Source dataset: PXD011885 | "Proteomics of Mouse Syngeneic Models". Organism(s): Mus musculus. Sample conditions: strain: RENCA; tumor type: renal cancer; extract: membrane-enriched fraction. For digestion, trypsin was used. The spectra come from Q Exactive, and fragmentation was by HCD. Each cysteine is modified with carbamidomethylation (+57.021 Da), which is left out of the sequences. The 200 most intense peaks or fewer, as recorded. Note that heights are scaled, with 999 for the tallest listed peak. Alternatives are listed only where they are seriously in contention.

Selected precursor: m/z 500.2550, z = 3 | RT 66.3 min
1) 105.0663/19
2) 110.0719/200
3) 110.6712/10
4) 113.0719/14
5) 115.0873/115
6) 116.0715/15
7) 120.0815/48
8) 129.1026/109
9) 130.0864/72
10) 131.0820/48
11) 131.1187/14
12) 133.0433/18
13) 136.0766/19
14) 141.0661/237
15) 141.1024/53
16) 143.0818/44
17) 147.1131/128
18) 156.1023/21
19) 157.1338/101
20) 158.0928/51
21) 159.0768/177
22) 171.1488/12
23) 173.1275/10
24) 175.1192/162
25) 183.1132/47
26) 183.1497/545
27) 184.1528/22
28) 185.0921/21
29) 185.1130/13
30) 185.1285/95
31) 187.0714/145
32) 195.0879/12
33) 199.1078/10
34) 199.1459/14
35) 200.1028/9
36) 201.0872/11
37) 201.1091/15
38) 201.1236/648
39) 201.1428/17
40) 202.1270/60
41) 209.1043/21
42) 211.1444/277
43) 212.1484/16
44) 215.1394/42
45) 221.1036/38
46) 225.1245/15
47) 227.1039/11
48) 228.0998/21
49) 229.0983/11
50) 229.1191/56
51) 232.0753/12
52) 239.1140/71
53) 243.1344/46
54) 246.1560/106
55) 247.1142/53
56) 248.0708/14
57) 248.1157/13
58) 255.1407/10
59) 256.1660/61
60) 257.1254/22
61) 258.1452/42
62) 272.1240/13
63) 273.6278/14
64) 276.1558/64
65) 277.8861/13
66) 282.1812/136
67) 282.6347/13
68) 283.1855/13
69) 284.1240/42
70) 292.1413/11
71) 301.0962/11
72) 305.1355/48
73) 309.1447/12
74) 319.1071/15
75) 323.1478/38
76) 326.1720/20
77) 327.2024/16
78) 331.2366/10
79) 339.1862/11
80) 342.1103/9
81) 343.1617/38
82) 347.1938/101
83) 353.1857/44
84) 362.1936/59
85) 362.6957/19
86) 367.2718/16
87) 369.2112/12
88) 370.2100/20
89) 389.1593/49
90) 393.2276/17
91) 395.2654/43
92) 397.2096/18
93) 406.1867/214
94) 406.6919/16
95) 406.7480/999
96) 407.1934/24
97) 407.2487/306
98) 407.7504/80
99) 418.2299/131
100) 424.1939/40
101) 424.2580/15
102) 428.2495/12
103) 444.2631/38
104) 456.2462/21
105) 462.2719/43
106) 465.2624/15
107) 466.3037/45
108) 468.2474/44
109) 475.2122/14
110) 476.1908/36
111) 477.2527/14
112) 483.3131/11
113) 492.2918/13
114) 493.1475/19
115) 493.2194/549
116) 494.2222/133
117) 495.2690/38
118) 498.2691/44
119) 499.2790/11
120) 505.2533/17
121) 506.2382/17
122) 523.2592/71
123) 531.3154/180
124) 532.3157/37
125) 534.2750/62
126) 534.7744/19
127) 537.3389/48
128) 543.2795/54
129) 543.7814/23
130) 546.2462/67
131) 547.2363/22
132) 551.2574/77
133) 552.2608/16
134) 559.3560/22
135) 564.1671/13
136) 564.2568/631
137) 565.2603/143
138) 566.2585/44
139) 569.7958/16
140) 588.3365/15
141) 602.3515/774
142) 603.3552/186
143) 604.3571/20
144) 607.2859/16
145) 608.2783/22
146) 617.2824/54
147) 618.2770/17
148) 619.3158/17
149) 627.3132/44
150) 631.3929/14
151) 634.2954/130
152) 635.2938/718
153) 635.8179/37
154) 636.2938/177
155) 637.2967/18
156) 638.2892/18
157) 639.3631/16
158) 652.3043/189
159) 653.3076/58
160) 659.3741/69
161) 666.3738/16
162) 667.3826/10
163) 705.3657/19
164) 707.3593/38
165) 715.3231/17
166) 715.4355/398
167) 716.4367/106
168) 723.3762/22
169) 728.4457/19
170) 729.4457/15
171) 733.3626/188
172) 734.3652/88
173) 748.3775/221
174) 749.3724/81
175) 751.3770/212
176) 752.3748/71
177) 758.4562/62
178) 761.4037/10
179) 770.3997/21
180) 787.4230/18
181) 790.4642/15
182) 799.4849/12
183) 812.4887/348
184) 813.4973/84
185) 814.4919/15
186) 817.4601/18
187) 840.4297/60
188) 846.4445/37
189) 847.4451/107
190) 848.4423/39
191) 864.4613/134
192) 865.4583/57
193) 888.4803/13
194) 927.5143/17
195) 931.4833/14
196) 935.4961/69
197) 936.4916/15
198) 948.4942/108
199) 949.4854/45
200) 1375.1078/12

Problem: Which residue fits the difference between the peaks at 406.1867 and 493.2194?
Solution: The distance between the peaks is 87.0327, which fits the residue mass of serine (S), 87.0320.

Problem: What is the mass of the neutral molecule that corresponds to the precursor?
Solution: That works out to 1497.743 Da: (m/z − 1.00728) × 3.

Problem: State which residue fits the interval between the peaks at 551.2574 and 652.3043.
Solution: A residue mass of 101.0477, that of threonine (T), matches the observed gap of 101.0469.

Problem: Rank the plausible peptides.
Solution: DLNAHTVLAASCAR [99%]

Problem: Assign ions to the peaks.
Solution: imm(H) = 110.0719, internal AA-28 = 115.0873, internal AS-28 = 131.0820, imm(C(cam)) = 133.0433, internal AS-18 = 141.0661, internal AA = 143.0818, internal LA-28 = 157.1338, y1-17 = 158.0928, internal AS = 159.0768, y1 = 175.1192, internal LA = 185.1285, a2 = 201.1236, a2 isotope = 202.1270, internal AH = 209.1043, internal HT-18 = 221.1036, b2 = 229.1191, internal CA = 232.0753, internal HT = 239.1140, y2 = 246.1560, y4^2 = 247.1142, internal SC = 248.0708, internal LAA = 256.1660, y5-18^2 = 273.6278, y5^2 = 282.6347, internal ASC-18 = 301.0962, y6-18^2 = 309.1447, internal ASC = 319.1071, internal NAH = 323.1478, b3 = 343.1617, y3-17 = 389.1593, y3 = 406.1867, y3 isotope = 407.1934, internal NAHT = 424.1939, b9^2 = 468.2474, y4-18 = 475.2122, y4-17 = 476.1908, y4 = 493.2194, y4 isotope = 494.2222, a5 = 523.2592, y10-18^2 = 534.2750, y10-18^2 isotope = 534.7744, y10^2 = 543.2795, y10^2 isotope = 543.7814, y5-18 = 546.2462, b5 = 551.2574, b5 isotope = 552.2608, y5 = 564.2568, y5 isotope = 565.2603, y5 2nd isotope = 566.2585, y11-18^2 = 569.7958, y6-18 = 617.2824, b6-18 = 634.2954, y6 = 635.2938, y12^2 = 635.8179, y6 isotope = 636.2938, y6 2nd isotope = 637.2967, b6 = 652.3043, b6 isotope = 653.3076, a7 = 723.3762, b7-18 = 733.3626, b7-18 isotope = 734.3652, y7 = 748.3775, b7 = 751.3770, b7 isotope = 752.3748, b8-18 = 846.4445, y8 = 847.4451, y8 isotope = 848.4423, b8 = 864.4613, b8 isotope = 865.4583, b9 = 935.4961, b9 isotope = 936.4916, y9 = 948.4942
Probable second peptide in the scan: ADPLALAAEK, 2+, precursor 499.78. Ions: y1 = 147.1131, b2 = 187.0714, y2 = 276.1558, b3 = 284.1240, y3 = 347.1938, b4 = 397.2096, y4 = 418.2299, y5 = 531.3154, y6 = 602.3515, y7 = 715.4355, y8 = 812.4887, y9 = 927.5143